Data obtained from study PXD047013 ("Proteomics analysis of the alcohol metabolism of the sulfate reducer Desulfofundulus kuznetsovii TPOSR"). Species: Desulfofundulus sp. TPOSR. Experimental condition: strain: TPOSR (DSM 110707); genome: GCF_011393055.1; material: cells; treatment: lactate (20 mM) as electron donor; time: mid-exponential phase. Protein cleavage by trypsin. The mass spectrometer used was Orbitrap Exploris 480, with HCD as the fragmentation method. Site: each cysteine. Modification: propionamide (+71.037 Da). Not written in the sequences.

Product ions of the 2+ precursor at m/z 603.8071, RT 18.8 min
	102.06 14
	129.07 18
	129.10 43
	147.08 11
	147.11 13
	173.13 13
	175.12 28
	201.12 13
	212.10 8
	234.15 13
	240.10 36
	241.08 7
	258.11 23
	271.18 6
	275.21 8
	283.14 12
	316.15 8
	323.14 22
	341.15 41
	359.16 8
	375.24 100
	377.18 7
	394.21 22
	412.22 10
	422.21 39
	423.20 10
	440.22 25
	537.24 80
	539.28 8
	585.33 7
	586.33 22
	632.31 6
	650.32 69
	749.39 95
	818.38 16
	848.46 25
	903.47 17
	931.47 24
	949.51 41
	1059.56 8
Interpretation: EQTVVIN(+0.98)GMSK
P(correct): 0.99
Mods: deamidation on N7
Formula: C50H87N13O19S
Precursor error: +2.9 ppm
Share of listed intensity explained: 63%
Backbone bonds with an ion: 9 of 10
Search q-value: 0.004
Precursor neutral mass: 1205.600 Da
Assigned peaks: y1 (147.11) | y2 (234.15) | y4 (422.21) | y5 (537.24) | y6 (650.32) | y7 (749.39) | y8 (848.46) | y9 (949.51) | y10^2+ (539.28) | b2 (258.11) | b3 (359.16) | y1-H2O (129.10) | y6-H2O (632.31) | y10-H2O (1059.56) | b2-H2O (240.10) | b2-NH3 (241.08) | b3-H2O (341.15) | b4-H2O (440.22) | a1 (102.06) | TV-CO internal (173.13) | TV internal (201.12)